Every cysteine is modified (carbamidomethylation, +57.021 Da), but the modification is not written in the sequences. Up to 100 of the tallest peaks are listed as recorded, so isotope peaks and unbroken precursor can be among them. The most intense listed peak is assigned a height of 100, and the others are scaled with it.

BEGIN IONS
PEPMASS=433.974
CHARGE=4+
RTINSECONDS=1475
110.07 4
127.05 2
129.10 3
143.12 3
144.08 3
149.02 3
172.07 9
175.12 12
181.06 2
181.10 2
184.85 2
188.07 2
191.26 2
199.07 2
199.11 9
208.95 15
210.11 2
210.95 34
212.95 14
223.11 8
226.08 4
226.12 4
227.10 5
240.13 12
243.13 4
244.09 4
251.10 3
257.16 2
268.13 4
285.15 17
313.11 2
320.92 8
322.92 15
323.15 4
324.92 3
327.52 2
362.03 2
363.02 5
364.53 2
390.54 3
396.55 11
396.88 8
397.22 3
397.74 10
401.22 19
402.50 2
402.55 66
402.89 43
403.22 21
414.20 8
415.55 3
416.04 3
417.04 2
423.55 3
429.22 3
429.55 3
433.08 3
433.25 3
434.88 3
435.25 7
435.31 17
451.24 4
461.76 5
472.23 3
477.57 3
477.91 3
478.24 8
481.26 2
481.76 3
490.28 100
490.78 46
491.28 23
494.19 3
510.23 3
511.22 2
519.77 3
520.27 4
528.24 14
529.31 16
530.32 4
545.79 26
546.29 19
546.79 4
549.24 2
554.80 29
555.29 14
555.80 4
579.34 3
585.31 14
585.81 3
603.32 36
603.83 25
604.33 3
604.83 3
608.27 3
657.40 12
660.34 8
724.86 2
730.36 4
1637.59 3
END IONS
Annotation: 175.12 = y1 +R; 401.22 = y3 +PE; 529.31 = y4 +K; 657.40 = y5 +K; 397.74 = y6²⁺ +H; 461.76 = y8²⁺ +GA; 490.28 = y9²⁺ +G; 554.80 = y10²⁺ +E; 603.32 = y11²⁺ +P; 402.55 = y11³⁺; 660.34 = y12²⁺ +N; 724.86 = y13²⁺ +E; 172.07 = b2 +NG; 285.15 = b3 +L; 414.20 = b4 +E; 528.24 = b5 +N; 481.76 = y9-NH3²⁺; 545.79 = y10-H2O²⁺; 268.13 = b3-NH3; 510.23 = b5-H2O; 511.22 = b5-NH3; 608.27 = b6-NH3; 144.08 = a2; 257.16 = a3; 199.11 = int PE-CO; 226.08 = int EN-H2O; 227.10 = int PE; 243.13 = int LE; 244.09 = int EN; 323.15 = int GGAH; 549.24 = int PEGGAH; 110.07 = immonium H; 402.89 = y11³⁺ isotope; 403.22 = y11³⁺ 2nd isotope; 490.78 = y9²⁺ isotope; 491.28 = y9²⁺ 2nd isotope; 530.32 = y4 isotope; 546.29 = y10-H2O²⁺ isotope; 546.79 = y10-H2O²⁺ 2nd isotope; 603.83 = y11²⁺ isotope; 604.33 = y11²⁺ 2nd isotope; 604.83 = y11²⁺ 3rd isotope
Sequences that fit:
* NGLENPEGGAHKKPER 0.99
PTMs: none
Calculated monoisotopic mass: 1731.8652 Da
Explained intensity: 67%
Bond coverage: 12 of 15
Protein match: DNA-binding protein RFX5 (RFX5, P48382)
Location: 268-283
Taxon: Homo sapiens
Observed mass: 1731.867 Da

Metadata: Organism: Homo sapiens. The digestion used trypsin. Which fragmentation method? HCD.